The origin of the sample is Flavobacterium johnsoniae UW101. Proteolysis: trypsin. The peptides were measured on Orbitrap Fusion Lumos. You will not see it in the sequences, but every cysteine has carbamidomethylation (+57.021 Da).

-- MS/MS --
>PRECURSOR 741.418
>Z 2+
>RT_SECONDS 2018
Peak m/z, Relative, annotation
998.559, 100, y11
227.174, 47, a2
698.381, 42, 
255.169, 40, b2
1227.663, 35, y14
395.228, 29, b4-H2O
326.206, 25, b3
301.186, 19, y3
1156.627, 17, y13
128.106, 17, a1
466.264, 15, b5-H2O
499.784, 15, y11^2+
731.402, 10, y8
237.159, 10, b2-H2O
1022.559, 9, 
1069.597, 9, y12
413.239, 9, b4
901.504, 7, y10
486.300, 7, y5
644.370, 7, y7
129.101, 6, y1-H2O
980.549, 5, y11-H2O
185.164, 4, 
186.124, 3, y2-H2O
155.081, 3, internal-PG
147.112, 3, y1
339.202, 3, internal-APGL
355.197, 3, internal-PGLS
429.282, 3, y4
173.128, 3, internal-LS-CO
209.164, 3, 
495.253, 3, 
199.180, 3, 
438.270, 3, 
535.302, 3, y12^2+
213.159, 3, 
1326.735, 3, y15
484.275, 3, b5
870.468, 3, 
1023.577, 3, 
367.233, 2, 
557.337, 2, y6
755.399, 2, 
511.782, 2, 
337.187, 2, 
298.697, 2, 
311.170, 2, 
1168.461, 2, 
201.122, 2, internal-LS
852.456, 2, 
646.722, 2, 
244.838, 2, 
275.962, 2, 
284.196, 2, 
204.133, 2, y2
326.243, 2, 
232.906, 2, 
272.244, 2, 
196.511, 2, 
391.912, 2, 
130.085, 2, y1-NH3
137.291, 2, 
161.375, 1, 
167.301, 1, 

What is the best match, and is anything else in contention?
[Acetyl]-IVASAPGLSSAGKPGK, very likely

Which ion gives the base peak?
Assignment for m/z 998.559: y11, i.e. the last 11 residues (PGLSSAGKPGK), charge 1+.

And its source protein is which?
GldM (gldM, A5FIT0), residues 356 to 371.

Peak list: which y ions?
y1, y2, y3, y4, y5, y6, y7, y8, y10, y11, y12, y13, y14 and y15.

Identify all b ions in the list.
b2, b3, b4 and b5.